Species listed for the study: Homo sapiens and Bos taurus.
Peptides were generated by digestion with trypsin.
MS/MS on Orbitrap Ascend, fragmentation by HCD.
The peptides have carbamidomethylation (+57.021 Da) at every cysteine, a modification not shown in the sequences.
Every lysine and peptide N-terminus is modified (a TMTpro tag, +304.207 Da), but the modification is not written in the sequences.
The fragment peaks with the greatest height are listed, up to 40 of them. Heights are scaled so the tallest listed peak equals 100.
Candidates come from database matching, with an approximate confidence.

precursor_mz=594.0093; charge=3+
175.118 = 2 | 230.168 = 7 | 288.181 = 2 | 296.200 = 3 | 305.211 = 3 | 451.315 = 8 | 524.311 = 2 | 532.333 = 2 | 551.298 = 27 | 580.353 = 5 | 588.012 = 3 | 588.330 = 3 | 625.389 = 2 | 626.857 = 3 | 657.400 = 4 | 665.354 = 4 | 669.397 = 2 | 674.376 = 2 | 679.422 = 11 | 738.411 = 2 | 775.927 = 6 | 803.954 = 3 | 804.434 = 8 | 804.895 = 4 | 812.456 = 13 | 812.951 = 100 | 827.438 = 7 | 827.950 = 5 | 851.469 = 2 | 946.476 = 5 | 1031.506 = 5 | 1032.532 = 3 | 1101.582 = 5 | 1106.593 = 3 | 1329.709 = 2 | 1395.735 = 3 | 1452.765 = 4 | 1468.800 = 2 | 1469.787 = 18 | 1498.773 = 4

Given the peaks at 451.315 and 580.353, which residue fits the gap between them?
The match is glutamate (E): gap 129.038, residue mass 129.043.

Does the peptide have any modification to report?
The answer is no.

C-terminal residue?
K = lysine.

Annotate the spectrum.
- b8++, 551.298
- y3, 679.422
- y1, 451.315
- y2, 580.353
- b8, 1101.582
- b3-NH3, 657.400
- b10++, 665.354
- whole tag, 305.211
- precursor-H2O+++, 588.012
- precursor-NH3+++, 588.330
- y8, 1106.593
- b2++, 288.181
- b10, 1329.709
- y5, 851.469

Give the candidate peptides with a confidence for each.
NRVPSAGDVEK
Confidence: secure

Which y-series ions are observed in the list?
y1, y2, y3, y5 and y8.

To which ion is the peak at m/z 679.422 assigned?
At m/z 679.422: y3, corresponding to the last 3 residues (VEK), charge 1+.